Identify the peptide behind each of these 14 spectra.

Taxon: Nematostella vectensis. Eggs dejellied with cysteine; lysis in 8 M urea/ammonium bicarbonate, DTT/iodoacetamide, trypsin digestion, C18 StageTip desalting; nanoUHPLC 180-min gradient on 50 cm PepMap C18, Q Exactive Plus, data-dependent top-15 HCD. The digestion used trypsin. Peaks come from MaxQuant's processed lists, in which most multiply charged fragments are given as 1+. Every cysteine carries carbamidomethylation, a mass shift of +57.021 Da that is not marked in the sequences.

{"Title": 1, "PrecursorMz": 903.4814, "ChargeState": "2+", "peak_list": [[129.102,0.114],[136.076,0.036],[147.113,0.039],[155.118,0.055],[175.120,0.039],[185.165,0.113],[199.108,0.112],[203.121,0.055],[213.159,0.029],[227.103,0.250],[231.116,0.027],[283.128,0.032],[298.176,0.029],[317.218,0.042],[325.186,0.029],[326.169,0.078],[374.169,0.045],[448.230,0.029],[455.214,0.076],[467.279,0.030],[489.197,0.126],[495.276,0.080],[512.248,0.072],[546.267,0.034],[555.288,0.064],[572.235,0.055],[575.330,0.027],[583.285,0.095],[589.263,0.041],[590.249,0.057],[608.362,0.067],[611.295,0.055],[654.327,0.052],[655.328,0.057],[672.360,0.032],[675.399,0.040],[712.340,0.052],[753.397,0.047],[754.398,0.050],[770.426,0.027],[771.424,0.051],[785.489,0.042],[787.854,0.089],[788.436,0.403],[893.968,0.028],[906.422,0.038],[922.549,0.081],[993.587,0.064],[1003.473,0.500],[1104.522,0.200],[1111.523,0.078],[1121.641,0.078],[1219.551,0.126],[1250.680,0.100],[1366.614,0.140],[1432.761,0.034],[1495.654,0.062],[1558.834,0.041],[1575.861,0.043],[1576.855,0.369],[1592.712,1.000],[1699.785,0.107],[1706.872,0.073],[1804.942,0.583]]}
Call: VMPEVEGAAHANGLLGLK 0.99
Precursor error: -1.3 ppm
Bond coverage: 9 of 17
Observed mass: 1804.948 Da
Order not fixed by the main ion series: P3-V5, G7-A8, A11-L15, G16-L17
Explained peaks:
147.11 → y1
317.22 → y3
785.49 → y8
922.55 → y9
993.59 → y10
1121.64 → y12
1250.68 → y13
1575.86 → y16
788.44 → y16++
1706.87 → y17
231.12 → b2
129.10 → y1-H2O
1558.83 → y16-NH3
1003.47 → b10-H2O
203.12 → a2
326.17 → int. PEV
455.21 → int. PEVE

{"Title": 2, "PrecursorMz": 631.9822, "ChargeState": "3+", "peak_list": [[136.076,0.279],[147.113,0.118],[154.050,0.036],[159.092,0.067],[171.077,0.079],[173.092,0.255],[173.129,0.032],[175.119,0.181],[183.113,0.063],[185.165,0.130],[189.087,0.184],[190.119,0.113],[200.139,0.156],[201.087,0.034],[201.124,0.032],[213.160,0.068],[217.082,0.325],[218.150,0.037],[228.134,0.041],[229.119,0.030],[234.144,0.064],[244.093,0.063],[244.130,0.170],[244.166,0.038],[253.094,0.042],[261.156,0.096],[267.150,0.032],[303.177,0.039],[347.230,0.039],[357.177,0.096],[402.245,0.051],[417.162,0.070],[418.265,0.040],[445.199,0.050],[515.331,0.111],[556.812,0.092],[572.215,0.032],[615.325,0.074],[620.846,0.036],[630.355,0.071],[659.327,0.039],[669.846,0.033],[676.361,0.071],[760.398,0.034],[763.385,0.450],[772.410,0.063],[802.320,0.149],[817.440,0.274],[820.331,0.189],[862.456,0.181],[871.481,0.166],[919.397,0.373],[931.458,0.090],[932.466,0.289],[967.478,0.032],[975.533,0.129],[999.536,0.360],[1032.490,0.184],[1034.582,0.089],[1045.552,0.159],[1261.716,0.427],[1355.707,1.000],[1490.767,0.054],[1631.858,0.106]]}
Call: SSHMETFVLVSEEAISK 0.99
Precursor error: +3.1 ppm
Bond coverage: 10 of 16
Observed mass: 1892.925 Da
Order not fixed by the main ion series: S1-E5, T6-F7
Explained peaks:
147.11 → y1
234.14 → y2
347.23 → y3
418.27 → y4
676.36 → y6
763.39 → y7
862.46 → y8
975.53 → y9
572.22 → b5
820.33 → b7
919.40 → b8
1032.49 → b9
201.12 → y4-NH3++
659.33 → y6-NH3
802.32 → b7-H2O
417.16 → int. SEEA

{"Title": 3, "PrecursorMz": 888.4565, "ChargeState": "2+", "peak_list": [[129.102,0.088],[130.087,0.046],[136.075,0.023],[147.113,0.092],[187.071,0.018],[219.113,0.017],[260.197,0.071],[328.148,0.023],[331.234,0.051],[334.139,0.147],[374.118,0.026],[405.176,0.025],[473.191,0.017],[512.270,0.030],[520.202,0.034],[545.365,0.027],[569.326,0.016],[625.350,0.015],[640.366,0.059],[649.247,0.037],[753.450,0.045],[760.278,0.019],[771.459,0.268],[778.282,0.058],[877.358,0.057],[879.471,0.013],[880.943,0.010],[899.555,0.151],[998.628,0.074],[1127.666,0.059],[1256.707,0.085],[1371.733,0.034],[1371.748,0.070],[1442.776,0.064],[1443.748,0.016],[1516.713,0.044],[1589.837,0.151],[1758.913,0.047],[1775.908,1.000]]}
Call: ADFADEEVKPETLAIK 0.99
Precursor error: -0.3 ppm
Bond coverage: 12 of 15
Observed mass: 1774.898 Da
Order not fixed by the main ion series: A1-D2, P10-E11, T12-L13
Explained peaks:
147.11 → y1
260.20 → y2
331.23 → y3
545.37 → y5
771.46 → y7
899.56 → y8
998.63 → y9
1127.67 → y10
1256.71 → y11
1371.73 → y12
1442.78 → y13
1589.84 → y14
187.07 → b2
334.14 → b3
405.18 → b4
520.20 → b5
649.25 → b6
778.28 → b7
877.36 → b8
1516.71 → b14
129.10 → y1-H2O
130.09 → y1-NH3
753.45 → y7-H2O
760.28 → b7-H2O
1775.91 → parent
219.11 → int. FA
328.15 → int. PET
374.12 → int. DEE
512.27 → int. PETLA
625.35 → int. PETLAI

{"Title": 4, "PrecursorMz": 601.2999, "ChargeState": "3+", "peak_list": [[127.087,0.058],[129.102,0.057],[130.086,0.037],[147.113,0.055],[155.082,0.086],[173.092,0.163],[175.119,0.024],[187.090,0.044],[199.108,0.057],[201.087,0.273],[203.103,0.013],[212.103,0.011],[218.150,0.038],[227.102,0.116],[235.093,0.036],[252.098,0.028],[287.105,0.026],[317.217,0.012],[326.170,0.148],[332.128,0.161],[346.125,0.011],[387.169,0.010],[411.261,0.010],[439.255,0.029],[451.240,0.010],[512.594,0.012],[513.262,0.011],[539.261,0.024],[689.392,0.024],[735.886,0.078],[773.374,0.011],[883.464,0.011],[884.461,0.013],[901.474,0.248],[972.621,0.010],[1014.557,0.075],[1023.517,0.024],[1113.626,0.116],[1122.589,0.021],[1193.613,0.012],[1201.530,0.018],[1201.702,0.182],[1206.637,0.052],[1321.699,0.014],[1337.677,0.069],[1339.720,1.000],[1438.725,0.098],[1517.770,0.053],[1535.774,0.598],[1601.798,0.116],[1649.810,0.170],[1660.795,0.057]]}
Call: AEMMPEVLPDRSEVAK 0.99
Precursor error: +1.6 ppm
Bond coverage: 10 of 15
Observed mass: 1800.878 Da
Order not fixed by the main ion series: A1-E2, P5-E6, P9-D10, R11-E13
Explained peaks:
147.11 → y1
218.15 → y2
317.22 → y3
689.39 → y6
901.47 → y8
451.24 → y8++
1014.56 → y9
1113.63 → y10
1339.72 → y12
735.89 → y13++
1601.80 → y14
201.09 → b2
332.13 → b3
129.10 → y1-H2O
130.09 → y1-NH3
883.46 → y8-H2O
1321.70 → y12-H2O
173.09 → a2
199.11 → int. PE-CO
227.10 → int. PE
326.17 → int. PEV
439.26 → int. PEVL

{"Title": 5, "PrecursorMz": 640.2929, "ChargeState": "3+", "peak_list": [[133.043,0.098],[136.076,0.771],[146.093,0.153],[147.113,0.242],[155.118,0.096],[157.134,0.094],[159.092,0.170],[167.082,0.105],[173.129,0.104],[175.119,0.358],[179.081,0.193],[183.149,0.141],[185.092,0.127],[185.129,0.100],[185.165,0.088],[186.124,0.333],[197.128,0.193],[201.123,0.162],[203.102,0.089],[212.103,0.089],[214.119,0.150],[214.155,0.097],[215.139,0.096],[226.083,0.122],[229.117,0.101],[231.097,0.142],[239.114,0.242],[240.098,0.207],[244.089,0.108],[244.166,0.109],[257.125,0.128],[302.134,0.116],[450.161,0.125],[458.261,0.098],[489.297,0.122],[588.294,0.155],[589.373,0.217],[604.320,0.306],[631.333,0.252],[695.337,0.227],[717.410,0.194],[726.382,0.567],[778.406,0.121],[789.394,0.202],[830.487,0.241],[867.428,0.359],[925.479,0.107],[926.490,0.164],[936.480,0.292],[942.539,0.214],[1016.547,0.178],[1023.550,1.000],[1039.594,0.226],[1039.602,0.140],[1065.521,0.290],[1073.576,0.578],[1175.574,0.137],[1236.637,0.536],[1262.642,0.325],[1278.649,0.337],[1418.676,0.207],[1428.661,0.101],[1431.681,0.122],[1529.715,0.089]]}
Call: ENEQGWSYFTDKWTK 0.90
Precursor error: +1.8 ppm
Bond coverage: 5 of 14
Observed mass: 1917.857 Da
Order not fixed by the main ion series: E1-Q4, G5-W6, S7-Y8, T10-T14
Explained peaks:
147.11 → y1
778.41 → y6
925.48 → y7
1175.57 → y9
588.29 → y9++
1418.68 → y11
1529.72 → y12-NH3
226.08 → b2-H2O
136.08 → imm Y
159.09 → imm W

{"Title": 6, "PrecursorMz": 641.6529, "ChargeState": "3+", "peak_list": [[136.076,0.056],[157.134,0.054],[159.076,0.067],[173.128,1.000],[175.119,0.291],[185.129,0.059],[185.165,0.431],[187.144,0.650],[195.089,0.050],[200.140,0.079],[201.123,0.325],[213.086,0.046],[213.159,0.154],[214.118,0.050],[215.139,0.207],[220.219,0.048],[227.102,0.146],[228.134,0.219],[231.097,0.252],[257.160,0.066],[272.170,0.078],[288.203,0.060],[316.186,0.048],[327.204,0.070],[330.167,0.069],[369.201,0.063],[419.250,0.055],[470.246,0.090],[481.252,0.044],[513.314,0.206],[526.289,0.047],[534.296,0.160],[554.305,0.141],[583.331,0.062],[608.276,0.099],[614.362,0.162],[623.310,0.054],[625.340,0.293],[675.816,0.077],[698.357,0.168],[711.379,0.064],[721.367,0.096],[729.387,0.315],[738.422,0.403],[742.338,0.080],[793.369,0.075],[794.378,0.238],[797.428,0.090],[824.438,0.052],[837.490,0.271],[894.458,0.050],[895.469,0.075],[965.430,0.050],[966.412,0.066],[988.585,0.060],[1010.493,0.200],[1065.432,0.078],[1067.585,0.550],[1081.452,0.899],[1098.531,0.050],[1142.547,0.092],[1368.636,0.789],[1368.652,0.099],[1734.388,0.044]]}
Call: IVNLDPETEDVDLTHGR 0.99
Precursor error: -0.7 ppm
Bond coverage: 11 of 16
Observed mass: 1921.937 Da
Order not fixed by the main ion series: I1-V2, P6-E7, T8-D10, H15-G16
Explained peaks:
175.12 → y1
369.20 → y3
470.25 → y4
583.33 → y5
698.36 → y6
797.43 → y7
1142.55 → y10
1368.64 → y12
742.34 → y13++
213.16 → b2
327.20 → b3
675.82 → y12-H2O++
185.17 → a2
330.17 → int. DLT

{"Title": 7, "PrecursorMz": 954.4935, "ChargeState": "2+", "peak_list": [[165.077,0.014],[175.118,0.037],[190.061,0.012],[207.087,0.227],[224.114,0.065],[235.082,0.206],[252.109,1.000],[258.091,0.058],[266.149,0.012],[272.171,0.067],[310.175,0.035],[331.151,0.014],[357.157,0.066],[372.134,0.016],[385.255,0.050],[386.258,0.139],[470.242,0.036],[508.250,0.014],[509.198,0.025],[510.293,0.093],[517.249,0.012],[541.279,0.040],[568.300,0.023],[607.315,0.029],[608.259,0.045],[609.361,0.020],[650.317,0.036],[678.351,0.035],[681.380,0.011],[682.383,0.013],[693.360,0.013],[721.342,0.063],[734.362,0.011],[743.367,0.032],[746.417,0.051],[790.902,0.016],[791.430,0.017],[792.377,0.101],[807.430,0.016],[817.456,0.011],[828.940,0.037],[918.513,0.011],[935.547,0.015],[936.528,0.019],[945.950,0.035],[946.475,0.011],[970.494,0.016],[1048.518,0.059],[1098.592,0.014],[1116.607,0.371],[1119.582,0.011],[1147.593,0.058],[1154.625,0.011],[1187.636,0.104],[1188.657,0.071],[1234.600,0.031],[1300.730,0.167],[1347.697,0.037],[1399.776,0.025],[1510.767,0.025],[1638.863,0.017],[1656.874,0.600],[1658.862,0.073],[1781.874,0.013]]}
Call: HNPCVLAPTTAHVSLYK 0.99
Precursor error: +0.0 ppm
Bond coverage: 12 of 16
Observed mass: 1906.972 Da
Order not fixed by the main ion series: H1-N2, P3-C4, P8-T9, Y16-K17
Explained peaks:
310.18 → y2
510.29 → y4
609.36 → y5
746.42 → y6
817.46 → y7
918.51 → y8
1116.61 → y10
1187.64 → y11
1300.73 → y12
1399.78 → y13
1656.87 → y15
828.94 → y15++
252.11 → b2
509.20 → b4
608.26 → b5
721.34 → b6
792.38 → b7
650.32 → b12++
743.37 → b14++
1098.59 → y10-H2O
1638.86 → y15-H2O
235.08 → b2-NH3
331.15 → b3-H2O
734.36 → b14-H2O++
790.90 → b15-H2O++
224.11 → a2
258.09 → int. PC
357.16 → int. PCV
372.13 → int. NPC
470.24 → int. PCVL
508.25 → int. PTTAH
541.28 → int. PCVLA
607.32 → int. PTTAHV

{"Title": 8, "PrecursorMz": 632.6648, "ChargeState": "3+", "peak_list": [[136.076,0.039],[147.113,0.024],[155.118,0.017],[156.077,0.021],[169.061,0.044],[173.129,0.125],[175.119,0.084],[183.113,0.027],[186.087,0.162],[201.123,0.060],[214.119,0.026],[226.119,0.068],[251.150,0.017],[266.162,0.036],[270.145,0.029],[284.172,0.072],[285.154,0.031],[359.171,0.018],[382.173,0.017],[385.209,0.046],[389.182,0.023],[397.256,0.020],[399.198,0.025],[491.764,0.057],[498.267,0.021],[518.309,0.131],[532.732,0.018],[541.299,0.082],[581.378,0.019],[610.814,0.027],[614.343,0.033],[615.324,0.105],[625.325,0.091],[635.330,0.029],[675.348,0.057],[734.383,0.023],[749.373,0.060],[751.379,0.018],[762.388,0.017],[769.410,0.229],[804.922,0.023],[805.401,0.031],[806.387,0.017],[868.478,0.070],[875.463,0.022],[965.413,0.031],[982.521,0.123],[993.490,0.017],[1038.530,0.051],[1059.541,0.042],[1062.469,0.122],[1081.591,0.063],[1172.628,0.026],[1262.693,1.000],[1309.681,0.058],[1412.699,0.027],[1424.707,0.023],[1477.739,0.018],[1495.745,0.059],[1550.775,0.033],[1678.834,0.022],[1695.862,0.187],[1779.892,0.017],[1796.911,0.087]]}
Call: VTSIADHLNCGFALIHK 0.99
Precursor error: +0.1 ppm
Bond coverage: 12 of 16
Observed mass: 1894.973 Da
Order not fixed by the main ion series: N9-F12, A13-L14
Explained peaks:
147.11 → y1
284.17 → y2
397.26 → y3
581.38 → y5
1059.54 → y9
1172.63 → y10
1309.68 → y11
1424.71 → y12
1495.75 → y13
804.92 → y14++
1695.86 → y15
1796.91 → y16
201.12 → b2
266.16 → y2-H2O
1477.74 → y13-H2O
1678.83 → y15-NH3
1779.89 → y16-NH3
183.11 → b2-H2O
270.15 → b3-H2O
173.13 → a2

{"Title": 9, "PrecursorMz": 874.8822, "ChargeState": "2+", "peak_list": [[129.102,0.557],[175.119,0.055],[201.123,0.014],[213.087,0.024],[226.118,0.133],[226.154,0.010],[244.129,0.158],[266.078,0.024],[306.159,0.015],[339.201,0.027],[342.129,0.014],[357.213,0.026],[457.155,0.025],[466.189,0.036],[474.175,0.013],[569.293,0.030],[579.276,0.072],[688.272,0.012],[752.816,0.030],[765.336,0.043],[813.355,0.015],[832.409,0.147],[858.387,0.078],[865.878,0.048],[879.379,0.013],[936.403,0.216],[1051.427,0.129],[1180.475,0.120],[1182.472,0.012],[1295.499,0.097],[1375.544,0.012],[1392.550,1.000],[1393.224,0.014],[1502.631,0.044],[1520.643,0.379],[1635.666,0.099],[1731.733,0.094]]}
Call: IDKPDEDGNGELCMR 0.99
Precursor error: -0.4 ppm
Bond coverage: 13 of 14
Observed mass: 1747.750 Da
Order not fixed by the main ion series: G10-E11
Explained peaks:
175.12 → y1
306.16 → y2
466.19 → y3
579.28 → y4
765.34 → y6
879.38 → y7
936.40 → y8
1051.43 → y9
1180.48 → y10
1295.50 → y11
1392.55 → y12
1520.64 → y13
1635.67 → y14
357.21 → b3
569.29 → b5
813.36 → b7
688.27 → y12-NH3++
1502.63 → y13-H2O
339.20 → b3-H2O
201.12 → a2
865.88 → parent-H2O++
213.09 → int. PD
226.15 → int. KP
244.13 → int. DK
342.13 → int. PDE
457.16 → int. PDED

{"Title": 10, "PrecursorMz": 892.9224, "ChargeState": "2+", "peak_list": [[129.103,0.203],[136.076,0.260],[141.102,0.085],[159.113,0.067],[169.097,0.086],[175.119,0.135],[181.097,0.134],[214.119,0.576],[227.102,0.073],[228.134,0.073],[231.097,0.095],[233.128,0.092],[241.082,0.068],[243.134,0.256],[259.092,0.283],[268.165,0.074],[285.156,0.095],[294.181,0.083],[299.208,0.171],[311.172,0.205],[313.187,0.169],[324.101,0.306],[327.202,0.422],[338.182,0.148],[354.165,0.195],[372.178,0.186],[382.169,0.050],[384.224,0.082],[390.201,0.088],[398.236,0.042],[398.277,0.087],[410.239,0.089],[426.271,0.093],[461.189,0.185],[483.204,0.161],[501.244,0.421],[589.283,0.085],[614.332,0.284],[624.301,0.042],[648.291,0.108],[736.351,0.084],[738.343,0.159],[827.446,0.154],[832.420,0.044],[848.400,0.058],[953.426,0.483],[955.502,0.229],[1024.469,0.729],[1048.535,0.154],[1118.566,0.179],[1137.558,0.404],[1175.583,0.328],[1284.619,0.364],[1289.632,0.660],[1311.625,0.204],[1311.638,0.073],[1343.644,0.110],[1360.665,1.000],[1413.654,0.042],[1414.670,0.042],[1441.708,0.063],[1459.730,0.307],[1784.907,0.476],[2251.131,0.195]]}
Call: EELEFLASQNSDQFK 0.99
Precursor error: +2.1 ppm
Bond coverage: 9 of 14
Observed mass: 1783.830 Da
Order not fixed by the main ion series: S8-Q9, S11-Q13, F14-K15
Explained peaks:
294.18 → y2
624.30 → y5
738.34 → y6
953.43 → y8
1024.47 → y9
1137.56 → y10
1284.62 → y11
1413.65 → y12
259.09 → b2
372.18 → b3
648.29 → b5
832.42 → b7
129.10 → y1-H2O
848.40 → y7-H2O
241.08 → b2-H2O
354.17 → b3-H2O
483.20 → b4-H2O
231.10 → a2
390.20 → int. LEF

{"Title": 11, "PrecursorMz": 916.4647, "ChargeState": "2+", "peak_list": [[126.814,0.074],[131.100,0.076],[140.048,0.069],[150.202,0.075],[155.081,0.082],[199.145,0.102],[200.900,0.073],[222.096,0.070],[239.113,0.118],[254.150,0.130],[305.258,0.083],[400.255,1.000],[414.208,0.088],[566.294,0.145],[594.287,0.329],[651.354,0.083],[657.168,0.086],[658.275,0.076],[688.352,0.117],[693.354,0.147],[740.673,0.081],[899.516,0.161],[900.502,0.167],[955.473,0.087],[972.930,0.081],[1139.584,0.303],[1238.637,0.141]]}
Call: VVEEHVYVQDAYPGVK 0.90
Precursor error: -0.2 ppm
Bond coverage: 5 of 15
Observed mass: 1830.915 Da
Order not fixed by the main ion series: Y7-Y12, P13-K16
Explained peaks:
400.26 → y4
1238.64 → y11
688.35 → y12++
199.15 → b2
594.29 → b5
693.35 → b6
566.29 → a5
155.08 → int. PG
254.15 → int. PGV

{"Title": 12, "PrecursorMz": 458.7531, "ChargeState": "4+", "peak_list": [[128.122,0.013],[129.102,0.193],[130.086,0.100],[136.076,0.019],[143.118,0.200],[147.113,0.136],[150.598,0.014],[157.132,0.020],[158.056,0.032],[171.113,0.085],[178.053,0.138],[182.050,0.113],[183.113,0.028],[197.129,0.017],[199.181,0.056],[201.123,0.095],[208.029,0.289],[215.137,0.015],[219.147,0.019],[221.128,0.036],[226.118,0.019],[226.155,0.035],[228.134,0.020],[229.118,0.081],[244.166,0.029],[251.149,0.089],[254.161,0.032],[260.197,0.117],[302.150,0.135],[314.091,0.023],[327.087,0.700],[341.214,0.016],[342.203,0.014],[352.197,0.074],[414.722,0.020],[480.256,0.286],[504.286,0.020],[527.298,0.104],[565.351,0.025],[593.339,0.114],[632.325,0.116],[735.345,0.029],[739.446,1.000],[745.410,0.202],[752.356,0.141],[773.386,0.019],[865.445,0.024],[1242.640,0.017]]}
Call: LHTLGDDLLDPRPEIK 0.90
Precursor error: -0.4 ppm
Bond coverage: 7 of 15
Observed mass: 1830.983 Da
Order not fixed by the main ion series: L1-H2, L4-D7, L9-D10, P11-E14
Explained peaks:
147.11 → y1
260.20 → y2
739.45 → y6
251.15 → b2
352.20 → b3
752.36 → b7
865.45 → b8
129.10 → y1-H2O
130.09 → y1-NH3
504.29 → b5-H2O
342.20 → int. DLL
480.26 → int. PRPE
593.34 → int. PRPEI

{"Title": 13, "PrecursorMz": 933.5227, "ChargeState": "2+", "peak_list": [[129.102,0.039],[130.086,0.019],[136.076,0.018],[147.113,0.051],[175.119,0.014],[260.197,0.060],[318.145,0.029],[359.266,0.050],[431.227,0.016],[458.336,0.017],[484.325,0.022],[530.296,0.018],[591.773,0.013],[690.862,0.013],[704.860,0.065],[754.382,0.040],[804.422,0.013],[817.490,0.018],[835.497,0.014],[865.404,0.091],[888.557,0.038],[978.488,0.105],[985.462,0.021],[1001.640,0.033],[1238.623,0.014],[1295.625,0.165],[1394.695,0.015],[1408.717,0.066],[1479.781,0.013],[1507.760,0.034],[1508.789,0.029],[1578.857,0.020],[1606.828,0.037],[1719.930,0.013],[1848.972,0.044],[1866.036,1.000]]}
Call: SRYTLEDIPYGLVVIK 0.99
Precursor error: +0.5 ppm
Bond coverage: 7 of 15
Observed mass: 1865.031 Da
Order not fixed by the main ion series: S1-D7, P9-G11
Explained peaks:
147.11 → y1
260.20 → y2
359.27 → y3
458.34 → y4
888.56 → y8
1001.64 → y9
865.40 → b7
978.49 → b8
1295.63 → b11
1408.72 → b12
704.86 → b12++
1719.93 → b15
129.10 → y1-H2O
130.09 → y1-NH3
1866.04 → parent
318.15 → int. PYG
431.23 → int. IPYG
530.30 → int. PYGLV
136.08 → imm Y

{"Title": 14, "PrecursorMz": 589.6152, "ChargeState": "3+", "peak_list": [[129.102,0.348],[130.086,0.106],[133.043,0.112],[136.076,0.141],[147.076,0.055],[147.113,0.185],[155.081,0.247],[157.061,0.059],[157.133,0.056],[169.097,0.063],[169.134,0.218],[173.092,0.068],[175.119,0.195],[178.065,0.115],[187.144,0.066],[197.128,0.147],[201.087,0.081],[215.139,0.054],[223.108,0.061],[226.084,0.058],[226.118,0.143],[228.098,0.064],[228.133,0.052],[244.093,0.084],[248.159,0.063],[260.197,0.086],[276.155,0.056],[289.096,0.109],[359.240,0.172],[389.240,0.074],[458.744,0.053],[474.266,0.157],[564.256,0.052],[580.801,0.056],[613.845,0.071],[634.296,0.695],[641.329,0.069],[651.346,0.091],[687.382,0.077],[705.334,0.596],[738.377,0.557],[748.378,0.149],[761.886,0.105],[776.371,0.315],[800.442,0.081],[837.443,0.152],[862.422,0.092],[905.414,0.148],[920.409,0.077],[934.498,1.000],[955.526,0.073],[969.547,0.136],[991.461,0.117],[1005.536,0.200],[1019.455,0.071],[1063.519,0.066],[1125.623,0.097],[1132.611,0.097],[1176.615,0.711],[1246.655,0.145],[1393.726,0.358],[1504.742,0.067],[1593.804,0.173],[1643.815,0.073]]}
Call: KFGCAAINEAACDLAR 0.99
Precursor error: -0.1 ppm
Bond coverage: 9 of 15
Observed mass: 1765.824 Da
Order not fixed by the main ion series: K1-A5, A6-I7, L14-A15
Explained peaks:
175.12 → y1
359.24 → y3
474.27 → y4
634.30 → y5
705.33 → y6
776.37 → y7
905.41 → y8
1019.46 → y9
564.26 → b5
748.38 → b7
862.42 → b8
991.46 → b9
289.10 → int. GCA
133.04 → imm C(cam)